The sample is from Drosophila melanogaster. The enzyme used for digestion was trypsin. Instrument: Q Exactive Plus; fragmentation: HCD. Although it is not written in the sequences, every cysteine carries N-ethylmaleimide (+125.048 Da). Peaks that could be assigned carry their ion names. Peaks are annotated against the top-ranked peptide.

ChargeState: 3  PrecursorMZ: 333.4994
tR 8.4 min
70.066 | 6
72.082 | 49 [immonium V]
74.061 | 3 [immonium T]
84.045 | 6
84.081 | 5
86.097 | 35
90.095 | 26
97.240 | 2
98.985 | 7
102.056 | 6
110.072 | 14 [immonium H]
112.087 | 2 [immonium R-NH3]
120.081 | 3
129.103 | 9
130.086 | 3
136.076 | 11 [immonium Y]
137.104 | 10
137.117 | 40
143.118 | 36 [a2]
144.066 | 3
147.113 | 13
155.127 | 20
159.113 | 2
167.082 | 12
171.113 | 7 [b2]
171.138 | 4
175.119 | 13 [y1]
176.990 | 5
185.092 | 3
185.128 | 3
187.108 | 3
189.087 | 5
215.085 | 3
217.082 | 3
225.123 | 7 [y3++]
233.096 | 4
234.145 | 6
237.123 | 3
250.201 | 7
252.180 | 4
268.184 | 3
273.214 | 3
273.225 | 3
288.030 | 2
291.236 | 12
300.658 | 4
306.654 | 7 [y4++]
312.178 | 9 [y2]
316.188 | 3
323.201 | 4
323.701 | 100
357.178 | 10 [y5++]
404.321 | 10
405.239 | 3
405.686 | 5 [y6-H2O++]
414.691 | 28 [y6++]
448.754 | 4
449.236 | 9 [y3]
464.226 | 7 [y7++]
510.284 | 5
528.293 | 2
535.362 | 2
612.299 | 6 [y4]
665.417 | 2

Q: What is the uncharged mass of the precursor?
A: Multiplying (m/z − 1.00728) by 3 gives a neutral mass of 997.476 Da.

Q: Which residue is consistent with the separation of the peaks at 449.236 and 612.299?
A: Taking the difference yields 163.063, in agreement with tyrosine (Y), residue mass 163.063.

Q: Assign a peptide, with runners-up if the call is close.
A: AVDTYHHR (very strong, 99%)

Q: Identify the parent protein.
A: LD25519p (CG18259, A9UN96), residues 416 to 423 (not unique: other genes encoding it, 2).

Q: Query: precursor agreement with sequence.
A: We calculate m/z 333.4983, so the error is +3.4 ppm.

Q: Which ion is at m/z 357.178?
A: What appears at m/z 357.178 is y5++, namely the last 5 residues (TYHHR), charge 2+.

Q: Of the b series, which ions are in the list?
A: b2.